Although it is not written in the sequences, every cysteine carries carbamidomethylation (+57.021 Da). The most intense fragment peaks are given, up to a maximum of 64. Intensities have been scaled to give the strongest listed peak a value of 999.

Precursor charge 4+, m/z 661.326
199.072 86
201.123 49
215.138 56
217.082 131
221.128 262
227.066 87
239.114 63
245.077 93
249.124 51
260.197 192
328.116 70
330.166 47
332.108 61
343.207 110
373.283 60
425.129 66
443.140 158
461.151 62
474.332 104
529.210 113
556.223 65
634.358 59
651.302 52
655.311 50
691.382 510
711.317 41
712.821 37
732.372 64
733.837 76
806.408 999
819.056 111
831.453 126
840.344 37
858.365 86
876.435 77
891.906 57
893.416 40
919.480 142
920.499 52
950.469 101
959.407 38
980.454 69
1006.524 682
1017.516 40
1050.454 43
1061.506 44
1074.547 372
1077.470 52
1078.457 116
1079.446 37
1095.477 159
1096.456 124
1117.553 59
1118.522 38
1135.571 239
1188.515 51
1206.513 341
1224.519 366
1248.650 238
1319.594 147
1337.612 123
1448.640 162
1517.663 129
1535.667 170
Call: GIEDTDLFHTHQLESIDGCTIIK (confidence 0.99)
Modifications: only the fixed ones; Protein: Uncharacterized protein (SMACR_03547, A0A8S9A658); Residues: 19-41; Neutral mass: 2641.275 Da; Residues the ladder does not order: G1-F8, H9-Q12, I22-K23
Peak identities: y7 806.408, y9 1006.524, y6 691.382, y10 1135.571, y11 1248.650, y2 260.197, y8 919.480, internal DT 217.082, y4 474.332, internal ED 245.077, internal ED-H2O 227.066, internal DT-H2O 199.072, y15++ 876.435, internal HT 239.114, internal EDTD 461.151, internal DTD 332.108, y3 373.283, y5 634.358, y10-H2O 1117.553, internal TI 215.138, b17+++ 651.302, internal SI 201.123, internal TDL 330.166, y10-NH3 1118.522

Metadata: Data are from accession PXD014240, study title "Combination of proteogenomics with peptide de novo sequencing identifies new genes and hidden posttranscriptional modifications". The sample was sourced from Sordaria macrospora. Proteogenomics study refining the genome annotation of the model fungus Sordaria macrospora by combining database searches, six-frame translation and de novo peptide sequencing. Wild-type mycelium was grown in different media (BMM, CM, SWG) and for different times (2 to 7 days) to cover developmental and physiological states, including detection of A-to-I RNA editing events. The sample: strain: R19027 (wild type); genotype: wild type; genome: PRJNA391581; material: mycelium; time: 7 days; medium: BMM liquid medium; method: trypsin digestion, pH 8. For digestion, trypsin was used.